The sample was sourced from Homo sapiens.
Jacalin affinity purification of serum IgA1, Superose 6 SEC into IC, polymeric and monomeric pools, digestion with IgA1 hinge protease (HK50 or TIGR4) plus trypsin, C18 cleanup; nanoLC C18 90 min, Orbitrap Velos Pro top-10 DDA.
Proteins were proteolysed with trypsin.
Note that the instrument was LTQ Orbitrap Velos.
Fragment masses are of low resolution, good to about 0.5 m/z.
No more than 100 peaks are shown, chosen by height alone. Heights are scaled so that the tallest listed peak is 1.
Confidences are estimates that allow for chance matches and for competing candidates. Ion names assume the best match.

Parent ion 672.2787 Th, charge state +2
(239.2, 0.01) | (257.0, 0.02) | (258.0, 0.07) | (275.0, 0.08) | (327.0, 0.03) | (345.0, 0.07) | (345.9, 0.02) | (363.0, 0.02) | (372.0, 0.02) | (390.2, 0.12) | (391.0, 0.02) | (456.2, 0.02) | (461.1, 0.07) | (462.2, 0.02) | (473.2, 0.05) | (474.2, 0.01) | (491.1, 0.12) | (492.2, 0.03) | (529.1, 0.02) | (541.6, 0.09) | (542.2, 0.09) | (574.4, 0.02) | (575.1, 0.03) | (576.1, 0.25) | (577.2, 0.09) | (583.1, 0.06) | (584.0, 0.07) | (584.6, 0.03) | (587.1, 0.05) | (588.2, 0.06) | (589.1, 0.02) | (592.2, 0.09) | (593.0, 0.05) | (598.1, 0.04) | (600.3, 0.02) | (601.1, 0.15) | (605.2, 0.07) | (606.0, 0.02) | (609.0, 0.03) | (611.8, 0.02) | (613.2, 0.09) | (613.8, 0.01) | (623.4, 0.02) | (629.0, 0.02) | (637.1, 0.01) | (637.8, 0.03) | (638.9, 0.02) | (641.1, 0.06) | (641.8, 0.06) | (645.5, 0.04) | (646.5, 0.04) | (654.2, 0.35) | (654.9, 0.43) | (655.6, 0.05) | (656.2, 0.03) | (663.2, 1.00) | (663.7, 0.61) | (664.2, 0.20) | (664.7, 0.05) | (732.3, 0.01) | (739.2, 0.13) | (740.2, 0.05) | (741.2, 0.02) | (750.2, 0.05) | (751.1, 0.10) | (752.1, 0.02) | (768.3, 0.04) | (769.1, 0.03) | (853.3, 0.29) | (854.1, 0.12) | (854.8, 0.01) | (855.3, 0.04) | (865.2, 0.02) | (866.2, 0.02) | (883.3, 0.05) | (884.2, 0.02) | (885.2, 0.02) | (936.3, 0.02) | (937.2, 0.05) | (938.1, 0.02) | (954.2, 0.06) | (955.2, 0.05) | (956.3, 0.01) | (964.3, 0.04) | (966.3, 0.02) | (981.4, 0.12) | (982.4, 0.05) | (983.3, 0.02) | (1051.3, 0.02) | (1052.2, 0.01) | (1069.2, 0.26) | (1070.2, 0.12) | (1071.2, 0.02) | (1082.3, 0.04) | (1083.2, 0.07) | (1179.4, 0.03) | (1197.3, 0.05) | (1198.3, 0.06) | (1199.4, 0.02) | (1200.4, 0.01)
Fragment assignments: 275.0 = y2, 390.2 = y3, 461.1 = y4, 576.1 = y5, 739.2 = y6, 853.3 = y7, 981.4 = y8, 1082.3 = y9, 541.6 = y9++, 592.2 = y10++, 363.0 = b4, 605.2 = b6, 768.3 = b7, 883.3 = b8, 954.2 = b9, 1069.2 = b10, 1197.3 = b11, 257.0 = y2-H2O, 258.0 = y2-NH3, 345.0 = b4-H2O, 473.2 = b5-H2O, 587.1 = b6-H2O, 588.2 = b6-NH3, 750.2 = b7-H2O, 751.1 = b7-NH3, 936.3 = b9-H2O, 937.2 = b9-NH3, 1051.3 = b10-H2O, 1179.4 = b11-H2O, 491.1 = b5 or y8++, 663.2 = precursor-H2O++, 391.0 = y3 isotope, 462.2 = y4 isotope, 577.2 = y5 isotope, 589.1 = b6-NH3 isotope, 606.0 = b6 isotope, 752.1 = b7-NH3 isotope, 854.1 = y7 isotope, 884.2 = b8 isotope, 938.1 = b9-NH3 isotope, 982.4 = y8 isotope, 1070.2 = b10 isotope
Peptide: CGTTQNYDADQK, 0.99
Mods: none
Calculated mass: 1342.5459 Da
Precursor error: -2.3 ppm
Share of listed intensity explained: 54%
Bonds covered: 10 of 11
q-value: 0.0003
Protein: Fibronectin (FN1, P02751)
Position in protein: 446-457
Observed mass: 1342.543 Da